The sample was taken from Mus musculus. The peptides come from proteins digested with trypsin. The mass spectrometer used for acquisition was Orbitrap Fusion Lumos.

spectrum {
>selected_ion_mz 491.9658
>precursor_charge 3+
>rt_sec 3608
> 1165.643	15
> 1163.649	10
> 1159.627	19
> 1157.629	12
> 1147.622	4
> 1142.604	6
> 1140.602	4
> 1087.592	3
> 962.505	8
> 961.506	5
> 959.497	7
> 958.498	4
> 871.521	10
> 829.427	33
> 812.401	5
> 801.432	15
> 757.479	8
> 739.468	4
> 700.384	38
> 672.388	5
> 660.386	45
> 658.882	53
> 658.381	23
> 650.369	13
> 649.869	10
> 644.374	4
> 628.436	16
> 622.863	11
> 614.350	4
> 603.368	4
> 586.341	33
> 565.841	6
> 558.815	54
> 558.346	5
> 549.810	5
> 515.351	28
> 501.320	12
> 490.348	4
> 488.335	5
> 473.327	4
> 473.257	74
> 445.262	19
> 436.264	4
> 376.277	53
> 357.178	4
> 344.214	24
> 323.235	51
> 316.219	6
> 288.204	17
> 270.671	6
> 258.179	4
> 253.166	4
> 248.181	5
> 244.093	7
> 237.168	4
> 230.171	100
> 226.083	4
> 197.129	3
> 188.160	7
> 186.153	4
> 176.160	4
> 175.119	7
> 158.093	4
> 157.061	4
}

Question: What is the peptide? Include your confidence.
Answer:
1. [TMT6plex]-NELNELRK[TMT6plex] (secure)

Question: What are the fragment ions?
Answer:
- int NE-H2O, 226.083
- cleaved tag, 230.171
- int NE, 244.093
- y2-NH3++, 258.179
- a1, 316.219
- y3++, 323.235
- b1, 344.214
- int ELN, 357.178
- y1, 376.277
- y5-NH3++, 436.264
- a2, 445.262
- b2, 473.257
- y6++, 501.320
- y2-NH3, 515.351
- b7++, 549.810
- a3, 558.346
- y7++, 565.841
- b3, 586.341
- y3-NH3, 628.436
- a4, 672.388
- b4, 700.384
- y4-NH3, 757.479
- a5, 801.432
- b5-NH3, 812.401
- b5, 829.427
- y5-NH3, 871.521

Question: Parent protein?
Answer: Unconventional myosin-Va (Myo5a, Q99104), residues 1220 to 1227.

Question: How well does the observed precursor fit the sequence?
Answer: The m/z calculates to 491.9645, so the error is +2.6 ppm.

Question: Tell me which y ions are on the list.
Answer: y1, y3, y6 and y7.

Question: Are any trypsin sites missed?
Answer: No cut occurred after R7, so the count is 1.